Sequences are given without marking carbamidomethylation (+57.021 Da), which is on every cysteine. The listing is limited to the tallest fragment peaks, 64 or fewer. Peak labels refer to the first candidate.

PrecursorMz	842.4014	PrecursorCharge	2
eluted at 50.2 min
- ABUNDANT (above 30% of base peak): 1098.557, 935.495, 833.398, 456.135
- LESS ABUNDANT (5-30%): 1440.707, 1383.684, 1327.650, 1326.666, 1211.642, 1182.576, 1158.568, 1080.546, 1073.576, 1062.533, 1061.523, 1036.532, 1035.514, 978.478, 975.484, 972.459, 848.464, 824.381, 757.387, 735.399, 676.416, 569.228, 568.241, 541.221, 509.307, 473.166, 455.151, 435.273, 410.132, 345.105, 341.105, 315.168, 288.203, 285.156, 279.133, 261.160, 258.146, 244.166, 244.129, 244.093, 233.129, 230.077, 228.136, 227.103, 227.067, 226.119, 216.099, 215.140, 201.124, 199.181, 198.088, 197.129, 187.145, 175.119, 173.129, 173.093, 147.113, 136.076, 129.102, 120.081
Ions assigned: y1 at 175.119; y2 at 288.203; y3 at 435.273; y5 at 676.416; y7 at 848.464; y8 at 935.495; y9 at 1098.557; y10 at 1211.642; y11 at 1326.666; y12 at 1383.684; y13 at 1440.707; b2 at 244.093; b5 at 473.166; y9-H2O at 1080.546; b2-NH3 at 227.067; b4-NH3 at 341.105; b5-H2O at 455.151; b5-NH3 at 456.135; b6-H2O at 568.241; a2 at 216.099; prec-H2O++ at 833.398; internal-DGG at 230.077; internal-IF at 261.160; internal-DGGD at 345.105; imm. F at 120.081; imm. Y at 136.076
Match: QDGGDIYSGDQIFLR (high)
Formula: C73H110N20O26
Mass error: -1.0 ppm
Cleavages seen: 11 of 14
Measured neutral mass: 1682.788 Da
Order not fixed by the main ion series: Q1-D2, G9-D10, Q11-I12

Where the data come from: Digest: trypsin. Dissociation method: HCD.